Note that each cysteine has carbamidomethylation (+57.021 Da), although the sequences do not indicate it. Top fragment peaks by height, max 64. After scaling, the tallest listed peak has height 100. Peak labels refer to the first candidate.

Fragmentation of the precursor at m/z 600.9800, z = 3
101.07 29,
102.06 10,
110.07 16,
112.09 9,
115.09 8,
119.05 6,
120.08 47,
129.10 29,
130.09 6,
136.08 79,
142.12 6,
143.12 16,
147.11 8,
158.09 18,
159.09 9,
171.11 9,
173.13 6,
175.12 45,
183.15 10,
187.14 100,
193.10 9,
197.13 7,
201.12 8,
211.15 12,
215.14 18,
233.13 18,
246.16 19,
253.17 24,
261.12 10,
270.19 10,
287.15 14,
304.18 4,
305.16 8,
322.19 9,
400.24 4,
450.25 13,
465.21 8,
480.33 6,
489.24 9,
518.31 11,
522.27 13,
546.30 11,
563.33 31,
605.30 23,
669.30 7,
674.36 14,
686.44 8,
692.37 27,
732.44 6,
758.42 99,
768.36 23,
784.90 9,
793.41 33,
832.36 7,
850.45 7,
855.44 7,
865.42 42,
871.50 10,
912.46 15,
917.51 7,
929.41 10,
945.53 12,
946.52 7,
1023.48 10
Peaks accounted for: y_1 175.12; y_2 322.19; y_3 450.25; y_4 563.33; y_5 692.37; y_6 855.44; y_7 912.46; y_13++ 850.45; b_2 215.14; b_4 518.31; y_1-NH3 158.09; y_2-H2O 304.18; y_2-NH3 305.16; y_4-NH3 546.30; y_5-H2O 674.36; y_12-H2O++ 784.90; b_2-H2O 197.13; a_2 187.14; RL internal 270.19; Q immonium 101.07; E immonium 102.06; R-NH3 immonium 112.09; F immonium 120.08; Y immonium 136.08
Candidate: TLFRLEQ[+0.9840]GYELQFR [0.60]; else TLFRLEQGYELQFR isolated at M+1 [0.40]
The extra dalton could be deamidation or an isotope peak.
From protein: Glycogen debranching enzyme (AGL, P35573) | Taxon: Homo sapiens | Observed mass: 1799.918 Da

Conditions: The sample was sourced from Homo sapiens. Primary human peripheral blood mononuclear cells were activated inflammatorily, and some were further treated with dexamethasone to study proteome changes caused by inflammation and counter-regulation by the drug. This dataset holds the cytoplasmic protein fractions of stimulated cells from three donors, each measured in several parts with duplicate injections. Conditions of this sample: material: peripheral blood mononuclear cells; treatment: inflammatory stimulation; extract: cytoplasmic protein fraction; method: Q Exactive, shotgun LC-MS/MS. Digestion enzyme: trypsin. Note that fragmentation was by HCD.